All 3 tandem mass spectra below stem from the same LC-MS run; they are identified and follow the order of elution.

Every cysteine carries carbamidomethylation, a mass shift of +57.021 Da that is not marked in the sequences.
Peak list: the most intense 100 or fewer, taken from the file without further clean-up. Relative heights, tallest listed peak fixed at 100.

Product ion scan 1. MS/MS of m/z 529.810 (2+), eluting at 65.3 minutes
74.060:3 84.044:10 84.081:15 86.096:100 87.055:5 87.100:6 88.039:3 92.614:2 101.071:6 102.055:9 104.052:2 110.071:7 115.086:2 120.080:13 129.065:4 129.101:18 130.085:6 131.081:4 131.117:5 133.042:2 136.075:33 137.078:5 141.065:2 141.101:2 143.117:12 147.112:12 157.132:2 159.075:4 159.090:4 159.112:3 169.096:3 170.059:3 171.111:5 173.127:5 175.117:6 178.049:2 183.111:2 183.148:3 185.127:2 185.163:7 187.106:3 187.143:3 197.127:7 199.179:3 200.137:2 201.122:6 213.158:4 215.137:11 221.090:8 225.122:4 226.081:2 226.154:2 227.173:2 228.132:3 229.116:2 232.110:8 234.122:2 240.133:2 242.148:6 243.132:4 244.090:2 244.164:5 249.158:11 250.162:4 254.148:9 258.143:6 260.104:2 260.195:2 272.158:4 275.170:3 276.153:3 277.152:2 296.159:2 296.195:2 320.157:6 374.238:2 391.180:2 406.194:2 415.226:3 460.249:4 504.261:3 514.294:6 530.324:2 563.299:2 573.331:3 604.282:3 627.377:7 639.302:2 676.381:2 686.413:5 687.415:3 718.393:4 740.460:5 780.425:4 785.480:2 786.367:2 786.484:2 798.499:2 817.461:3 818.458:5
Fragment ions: 86.096 -> immonium L/I, 129.101 -> y1-H2O+, 84.081 -> immonium K-NH3, 147.112 -> y1+, 84.044 -> immonium E-H2O, 102.055 -> immonium E, 101.071 -> immonium Q, 242.148 -> b2+, 130.085 -> y1-NH3+, 258.143 -> y2-H2O+, 87.100 -> immonium L/I isotope, 225.122 -> b2-NH3+, 718.393 -> y6+, 74.060 -> immonium T, 276.153 -> y2+, 817.461 -> y7+, 88.039 -> immonium D, 504.261 -> y4+, 391.180 -> y3+
Possible sequences:
- IQVTIIDEK: 0.99
Cleavages seen: 6 of 8
Protein's organism: Sparus aurata
Order taken from the database: I1-Q2, T4-I5

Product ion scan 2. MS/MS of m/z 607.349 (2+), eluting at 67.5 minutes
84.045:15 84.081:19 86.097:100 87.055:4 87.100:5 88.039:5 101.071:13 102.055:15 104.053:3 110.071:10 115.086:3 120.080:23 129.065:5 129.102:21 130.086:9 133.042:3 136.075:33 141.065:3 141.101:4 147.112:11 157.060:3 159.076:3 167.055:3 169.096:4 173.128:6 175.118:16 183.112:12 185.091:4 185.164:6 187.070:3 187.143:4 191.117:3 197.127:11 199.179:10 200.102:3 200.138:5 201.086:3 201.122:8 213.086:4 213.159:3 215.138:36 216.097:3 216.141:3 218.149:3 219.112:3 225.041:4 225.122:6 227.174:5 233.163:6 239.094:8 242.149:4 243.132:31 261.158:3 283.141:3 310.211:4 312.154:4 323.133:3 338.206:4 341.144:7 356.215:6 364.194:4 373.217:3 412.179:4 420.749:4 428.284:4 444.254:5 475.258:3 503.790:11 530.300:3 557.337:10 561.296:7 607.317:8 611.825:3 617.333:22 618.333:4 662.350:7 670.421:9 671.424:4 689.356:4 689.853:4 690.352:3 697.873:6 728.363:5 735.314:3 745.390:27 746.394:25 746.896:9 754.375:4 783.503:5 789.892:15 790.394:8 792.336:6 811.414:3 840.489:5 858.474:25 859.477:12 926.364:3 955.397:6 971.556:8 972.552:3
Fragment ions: 86.097 -> immonium L/I, 215.138 -> a2+, 243.132 -> b2+, 745.390 -> y6+, 858.474 -> y7+, 746.394 -> y6+ isotope, 617.333 -> y5+, 175.118 -> y1+, 102.055 -> a1+, 84.045 -> immonium E-H2O, 101.071 -> immonium Q, 859.477 -> y7+ isotope, 971.556 -> y8+, 356.215 -> b3+, 225.122 -> b2-H2O+, 728.363 -> y6-NH3+, 87.100 -> immonium L/I isotope, 338.206 -> b3-H2O+, 87.055 -> immonium N, 618.333 -> y5+ isotope, 364.194 -> y6-H2O++, 216.141 -> a2+ isotope, 530.300 -> y4+, 972.552 -> y8+ isotope
Possible sequences:
- ELILQSQNLR: 0.98
Cleavages seen: 6 of 9
Protein's organism: Sparus aurata
Order taken from the database: E1-L2, Q7-L9

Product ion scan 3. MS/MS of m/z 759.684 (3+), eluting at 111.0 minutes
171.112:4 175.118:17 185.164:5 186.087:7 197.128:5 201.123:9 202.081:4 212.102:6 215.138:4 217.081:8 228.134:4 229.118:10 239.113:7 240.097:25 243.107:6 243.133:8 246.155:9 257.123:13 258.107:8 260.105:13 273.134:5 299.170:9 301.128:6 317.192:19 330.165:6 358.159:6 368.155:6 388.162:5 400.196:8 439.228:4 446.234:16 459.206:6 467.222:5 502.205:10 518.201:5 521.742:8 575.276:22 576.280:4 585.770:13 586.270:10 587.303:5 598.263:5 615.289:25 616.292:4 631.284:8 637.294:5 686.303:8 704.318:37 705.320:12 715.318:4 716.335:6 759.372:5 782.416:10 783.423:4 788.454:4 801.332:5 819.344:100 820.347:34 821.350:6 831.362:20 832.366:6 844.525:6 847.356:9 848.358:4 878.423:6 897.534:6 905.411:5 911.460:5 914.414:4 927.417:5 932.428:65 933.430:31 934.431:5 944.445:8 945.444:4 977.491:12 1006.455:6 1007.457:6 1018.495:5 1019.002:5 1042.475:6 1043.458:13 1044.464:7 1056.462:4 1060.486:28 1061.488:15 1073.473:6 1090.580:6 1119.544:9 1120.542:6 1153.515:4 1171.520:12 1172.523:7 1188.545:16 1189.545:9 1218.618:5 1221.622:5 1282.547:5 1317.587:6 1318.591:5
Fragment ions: 819.344 -> y7+, 932.428 -> y8+, 704.318 -> y6+, 820.347 -> y7+ isotope, 933.430 -> y8+ isotope, 1060.486 -> y9+, 240.097 -> int(EQ-H2O), 575.276 -> y5+, 317.192 -> y3+, 175.118 -> y1+, 446.234 -> y4+, 1188.545 -> y10+, 1061.488 -> y9+ isotope, 1043.458 -> y9-NH3+, 585.770 -> y10-H2O++, 257.123 -> int(QQ), 1171.520 -> y10-NH3+, 705.320 -> y6+ isotope, 586.270 -> y10-H2O++ isotope, 229.118 -> int(DL), 847.356 -> b7+, 1189.545 -> y10+ isotope, 246.155 -> y2+, 201.123 -> int(DL-CO), 217.081 -> int(TD), 631.284 -> b5+, 521.742 -> y9-H2O++, 243.133 -> int(LE), 686.303 -> y6-H2O+, 258.107 -> int(EQ), 1044.464 -> y9-NH3+ isotope, 1172.523 -> y10-NH3+ isotope, 821.350 -> y7+ 2nd isotope, 330.165 -> int(ITD), 1317.587 -> y11+, 212.102 -> b2-CH4SO+, 1042.475 -> y9-H2O+, 459.206 -> int(TDLE), 358.159 -> int(DLE), 243.107 -> int(QN), 197.128 -> int(IT-H2O), 934.431 -> y8+ 2nd isotope, 801.332 -> y7-H2O+, 518.201 -> b4+, 1318.591 -> y11+ isotope, 848.358 -> b7+ isotope, 914.414 -> y8-H2O+, 228.134 -> int(NI), 576.280 -> y5+ isotope, 215.138 -> int(IT)
Possible sequences:
- M[Oxidation]QQNITDLEQQLDEEEAAR: 0.99
Cleavages seen: 14 of 18
Protein's organism: Sparus aurata
Order taken from the database: M1-N4, T6-D7
Apparently also in the isolation window: LGQMIVDYENPLK, charge 2, m/z 760.39; its peaks: 171.112 -> b2+, 299.170 -> b3+, 878.423 -> y7+, 977.491 -> y8+, 1090.580 -> y9+

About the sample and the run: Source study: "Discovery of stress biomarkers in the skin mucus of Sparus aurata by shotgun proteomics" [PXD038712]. The sample was obtained from Sparus aurata. Conditions of this sample: material: skin mucus; treatment: hypoxia. The digestion used trypsin. Acquisition was done on Q Exactive.